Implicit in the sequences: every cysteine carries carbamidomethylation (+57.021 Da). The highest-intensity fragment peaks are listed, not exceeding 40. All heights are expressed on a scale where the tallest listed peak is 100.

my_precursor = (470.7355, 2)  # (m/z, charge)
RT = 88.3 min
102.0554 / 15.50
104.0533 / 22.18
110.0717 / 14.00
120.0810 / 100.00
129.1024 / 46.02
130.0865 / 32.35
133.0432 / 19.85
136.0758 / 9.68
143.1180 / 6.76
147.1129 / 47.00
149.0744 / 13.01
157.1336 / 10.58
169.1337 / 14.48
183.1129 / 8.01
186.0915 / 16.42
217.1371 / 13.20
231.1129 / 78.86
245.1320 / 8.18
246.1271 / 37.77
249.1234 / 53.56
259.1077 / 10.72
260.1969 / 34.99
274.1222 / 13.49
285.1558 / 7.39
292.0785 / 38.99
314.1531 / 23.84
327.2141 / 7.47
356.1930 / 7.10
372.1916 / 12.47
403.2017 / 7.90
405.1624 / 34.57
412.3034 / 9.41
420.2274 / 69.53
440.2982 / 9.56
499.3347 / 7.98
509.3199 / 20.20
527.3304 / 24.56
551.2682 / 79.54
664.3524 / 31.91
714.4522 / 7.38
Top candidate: EFLMCLK
Match confidence: 99%
Modifications: only the fixed ones | Chemical formula: C42H69N9O11S2 | Theoretical neutral mass: 939.4558 Da | Intensity explained: 71% | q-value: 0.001 | From protein: Interferon gamma receptor 1 (Ifngr1, P15261) | Species: Mus musculus | Observed mass: 939.456 Da | Stretches of unproven order: E1-F2
Interpreted peaks: 102.0554 -> a(1), 104.0533 -> imm. M, 120.0810 -> imm. F, 129.1024 -> y(1)-H2O, 130.0865 -> y(1)-NH3, 133.0432 -> imm. C(cam), 147.1129 -> y(1), 217.1371 -> LM-CO internal, 245.1320 -> LM internal, 246.1271 -> CL-CO internal, 249.1234 -> a(2), 259.1077 -> b(2)-H2O, 260.1969 -> y(2), 274.1222 -> CL internal, 292.0785 -> MC internal, 372.1916 -> b(3)-H2O, 403.2017 -> y(3)-NH3, 405.1624 -> LMC internal, 420.2274 -> y(3), 551.2682 -> y(4), 664.3524 -> y(5)

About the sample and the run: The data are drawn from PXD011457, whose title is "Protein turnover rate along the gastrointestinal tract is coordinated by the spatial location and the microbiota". The analysed material came from Mus musculus. The sample: fraction: SAX fraction pH 11. Protease used: trypsin. The peptide ions were fragmented by HCD.